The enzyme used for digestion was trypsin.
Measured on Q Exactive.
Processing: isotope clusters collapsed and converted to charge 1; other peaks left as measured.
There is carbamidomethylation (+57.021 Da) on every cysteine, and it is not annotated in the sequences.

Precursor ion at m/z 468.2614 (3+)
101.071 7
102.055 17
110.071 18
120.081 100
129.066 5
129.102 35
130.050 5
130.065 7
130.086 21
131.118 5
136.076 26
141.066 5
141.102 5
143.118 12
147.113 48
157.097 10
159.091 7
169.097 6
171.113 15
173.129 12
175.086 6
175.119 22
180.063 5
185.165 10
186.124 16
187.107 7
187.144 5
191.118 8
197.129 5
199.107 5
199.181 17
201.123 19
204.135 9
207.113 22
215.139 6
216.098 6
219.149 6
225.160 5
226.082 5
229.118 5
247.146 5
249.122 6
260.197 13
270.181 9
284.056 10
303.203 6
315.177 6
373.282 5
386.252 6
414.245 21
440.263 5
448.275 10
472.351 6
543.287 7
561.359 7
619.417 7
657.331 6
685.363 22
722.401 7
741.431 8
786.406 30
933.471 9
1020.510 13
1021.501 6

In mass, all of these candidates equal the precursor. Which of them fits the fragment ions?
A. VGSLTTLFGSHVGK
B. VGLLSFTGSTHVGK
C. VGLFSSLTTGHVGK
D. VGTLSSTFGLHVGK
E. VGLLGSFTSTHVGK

B, VGLLSFTGSTHVGK. Per candidate, the matched b and y ions number 5 for A, 10 for B, 6 for C, 5 for D and 7 for E.

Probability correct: 99%
Fragment matches: 110.07 Imm-H, 120.08 Imm-F, 129.10 a2, 130.09 y1-NH3, 143.12 int GL-CO, 147.11 y1, 157.10 b2, 171.11 int GL, 173.13 int LS-CO, 186.12 y2-H2O, 187.11 y2-NH3, 201.12 int LS, 204.14 y2, 249.12 int FT, 270.18 b3, 303.20 y3, 440.26 y4, 685.36 y7, 786.41 y8, 933.47 y9, 1020.51 y10